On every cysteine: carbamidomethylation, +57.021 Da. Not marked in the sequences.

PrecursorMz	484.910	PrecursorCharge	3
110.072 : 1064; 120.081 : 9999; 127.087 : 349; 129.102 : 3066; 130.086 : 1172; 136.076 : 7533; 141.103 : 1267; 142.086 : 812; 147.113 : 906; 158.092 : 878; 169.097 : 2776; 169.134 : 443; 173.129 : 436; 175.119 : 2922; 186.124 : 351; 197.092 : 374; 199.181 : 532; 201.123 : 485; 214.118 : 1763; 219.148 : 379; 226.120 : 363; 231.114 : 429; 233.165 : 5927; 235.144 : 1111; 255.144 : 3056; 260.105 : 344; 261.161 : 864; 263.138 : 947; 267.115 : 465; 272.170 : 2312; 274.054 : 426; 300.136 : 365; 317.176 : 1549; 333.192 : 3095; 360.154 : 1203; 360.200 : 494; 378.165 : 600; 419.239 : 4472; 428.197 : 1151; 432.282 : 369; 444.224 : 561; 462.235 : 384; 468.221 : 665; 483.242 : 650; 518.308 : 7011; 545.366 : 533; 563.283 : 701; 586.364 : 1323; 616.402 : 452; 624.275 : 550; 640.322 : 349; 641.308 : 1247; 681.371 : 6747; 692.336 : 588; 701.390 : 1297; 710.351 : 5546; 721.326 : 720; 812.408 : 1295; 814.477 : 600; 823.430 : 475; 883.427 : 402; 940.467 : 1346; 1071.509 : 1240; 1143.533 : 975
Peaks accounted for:
m/z 175.12: y1 +R
m/z 272.17: y2 +P
m/z 419.24: y3 +F
m/z 518.31: y4 +V
m/z 681.37: y5 +Y
m/z 812.41: y6 +M
m/z 940.47: y8 +GA
m/z 1071.51: y9 +M
m/z 214.12: b2 +VN
m/z 641.31: b7
m/z 158.09: y1-17
m/z 255.14: y2-17
m/z 197.09: b2-17
m/z 624.28: b7-17
m/z 186.12: a2
m/z 141.10: int(PA-28)
m/z 169.10: int(PA)
m/z 235.14: int(YV-28)
m/z 260.11: int(AMG)
m/z 263.14: int(YV)
m/z 300.14: int(PAM)
m/z 428.20: int(PAMGA)
m/z 120.08: imm. F
m/z 136.08: imm. Y
ID: VNPAMGAMYVFPR
Est. probability: 99%
Molecular formula: C66H101N17O16S2; Calculated mass: 1451.7054 Da; Intensity explained: 59%; Cleavages seen: 9 of 12; Protein: alanine transaminase (409196, A0A7M7GL01); Taxon: Apis mellifera
Another precursor seems to contribute: FIFTEWK, charge 2, m/z 485.76; its peaks: y1 147.11, b2 261.16, y2 333.19, y3 462.24, y4 563.28, y5 710.35, y6 823.43

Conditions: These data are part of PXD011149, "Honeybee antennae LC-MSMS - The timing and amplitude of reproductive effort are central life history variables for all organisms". This one is from Apis mellifera. Proteolysis was carried out with trypsin. Acquisition was done on Q Exactive.